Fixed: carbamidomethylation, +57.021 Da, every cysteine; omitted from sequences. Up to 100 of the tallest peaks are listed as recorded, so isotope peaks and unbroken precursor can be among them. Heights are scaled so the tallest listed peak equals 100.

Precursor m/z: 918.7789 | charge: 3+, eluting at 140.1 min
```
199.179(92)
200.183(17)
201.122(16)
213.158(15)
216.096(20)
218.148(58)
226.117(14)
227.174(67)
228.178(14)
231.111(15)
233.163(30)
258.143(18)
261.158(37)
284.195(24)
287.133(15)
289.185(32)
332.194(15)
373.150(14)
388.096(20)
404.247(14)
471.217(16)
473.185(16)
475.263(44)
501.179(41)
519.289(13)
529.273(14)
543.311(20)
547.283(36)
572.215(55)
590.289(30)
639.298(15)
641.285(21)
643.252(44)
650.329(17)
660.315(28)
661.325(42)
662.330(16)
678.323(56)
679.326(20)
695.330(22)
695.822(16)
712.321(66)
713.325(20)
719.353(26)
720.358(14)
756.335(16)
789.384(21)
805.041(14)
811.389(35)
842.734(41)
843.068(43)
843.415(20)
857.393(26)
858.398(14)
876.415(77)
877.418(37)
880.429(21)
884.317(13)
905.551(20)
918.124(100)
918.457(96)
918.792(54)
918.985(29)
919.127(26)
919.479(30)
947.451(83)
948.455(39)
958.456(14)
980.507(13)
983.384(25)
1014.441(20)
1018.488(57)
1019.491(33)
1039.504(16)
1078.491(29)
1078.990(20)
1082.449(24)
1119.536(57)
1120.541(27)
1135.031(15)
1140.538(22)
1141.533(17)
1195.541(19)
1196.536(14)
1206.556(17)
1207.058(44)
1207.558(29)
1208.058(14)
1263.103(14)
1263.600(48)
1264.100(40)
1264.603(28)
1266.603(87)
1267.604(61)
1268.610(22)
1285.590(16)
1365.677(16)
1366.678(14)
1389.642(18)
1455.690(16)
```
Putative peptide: FLASGAMPGSPTSNAVFTAASQADWAAK
How sure: 99%
Calculated mass: 2753.3119 Da | Error: +1.1 ppm | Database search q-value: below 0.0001 | Protein: Myosin-10-like (myh14, A0A671X9Y8) | Position in protein: 15-42 | Taxon: Sparus aurata | Measured neutral mass: 2753.315 Da | Order taken from the database: F1-L2, S4-A6, P8-A15, A27-K28
Identified fragments:
m/z 218.15: y2
m/z 289.19: y3
m/z 475.26: y4
m/z 590.29: y5
m/z 661.33: y6
m/z 789.38: y7
m/z 876.42: y8
m/z 947.45: y9
m/z 1018.49: y10
m/z 1119.54: y11
m/z 1266.60: y12
m/z 1365.68: y13
m/z 261.16: b2
m/z 332.19: b3
m/z 547.28: b6
m/z 678.32: b7
m/z 1389.64: b15
m/z 201.12: y2-17
m/z 287.13: y5-17^2
m/z 529.27: b6-18
m/z 660.32: b7-18
m/z 233.16: a2
m/z 519.29: a6
m/z 650.33: a7
m/z 216.10: int(ASG)
m/z 373.15: int(ADW)
m/z 471.22: int(PTSNA)
m/z 662.33: y6+i
m/z 679.33: b7+i
m/z 877.42: y8+i
m/z 948.46: y9+i
m/z 1019.49: y10+i
m/z 1120.54: y11+i
m/z 1267.60: y12+i
m/z 1268.61: y12+2i
m/z 1366.68: y13+i

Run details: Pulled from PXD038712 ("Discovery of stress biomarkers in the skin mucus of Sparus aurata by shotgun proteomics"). The biological source of the sample is Sparus aurata. Experimental condition: material: skin mucus; treatment: hypoxia. Digestion protease: trypsin. MS/MS acquired on Q Exactive.